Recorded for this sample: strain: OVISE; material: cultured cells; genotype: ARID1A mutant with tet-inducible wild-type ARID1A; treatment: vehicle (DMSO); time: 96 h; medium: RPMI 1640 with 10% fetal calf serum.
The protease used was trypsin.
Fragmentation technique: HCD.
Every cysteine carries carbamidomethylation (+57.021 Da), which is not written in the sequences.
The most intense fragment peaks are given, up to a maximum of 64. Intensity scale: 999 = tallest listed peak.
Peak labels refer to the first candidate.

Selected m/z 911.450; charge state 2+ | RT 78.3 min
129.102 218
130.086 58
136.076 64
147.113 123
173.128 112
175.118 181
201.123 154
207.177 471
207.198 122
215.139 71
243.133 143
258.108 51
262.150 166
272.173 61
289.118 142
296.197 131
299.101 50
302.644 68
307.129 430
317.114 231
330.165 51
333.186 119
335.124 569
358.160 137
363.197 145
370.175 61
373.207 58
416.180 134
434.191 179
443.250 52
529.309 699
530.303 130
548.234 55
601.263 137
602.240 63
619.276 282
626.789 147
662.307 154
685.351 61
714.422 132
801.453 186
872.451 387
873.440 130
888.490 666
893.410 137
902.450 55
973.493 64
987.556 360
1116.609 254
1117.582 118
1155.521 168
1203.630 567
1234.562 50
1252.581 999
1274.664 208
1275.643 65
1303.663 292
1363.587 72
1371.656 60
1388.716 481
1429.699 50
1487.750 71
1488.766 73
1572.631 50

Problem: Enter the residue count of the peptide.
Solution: A total of 17 residues.

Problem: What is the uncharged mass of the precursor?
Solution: 1820.885 Da, the result of (m/z minus 1.00728) times 2.

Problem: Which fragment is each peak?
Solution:
- 175.118: y1 +R
- 333.186: y3 +SA
- 529.309: y5 +PV
- 714.422: y7 +GK
- 801.453: y8 +S
- 888.490: y9 +S
- 987.556: y10 +V
- 1116.609: y11 +E
- 1203.630: y12 +S
- 1274.664: y13 +A
- 1388.716: y14 +N
- 335.124: b2 +[Acetyl]-EY
- 434.191: b3 +V
- 548.234: b4 +N
- 619.276: b5 +A
- 317.114: b2-H2O
- 416.180: b3-H2O
- 601.263: b5-H2O
- 602.240: b5-NH3
- 307.129: a2
- 902.450: precursor-H2O++
- 136.076: Imm-Y

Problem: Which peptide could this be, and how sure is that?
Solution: [Acetyl]-EYVNASEVSSGKPVSAR
Certainty: 0.99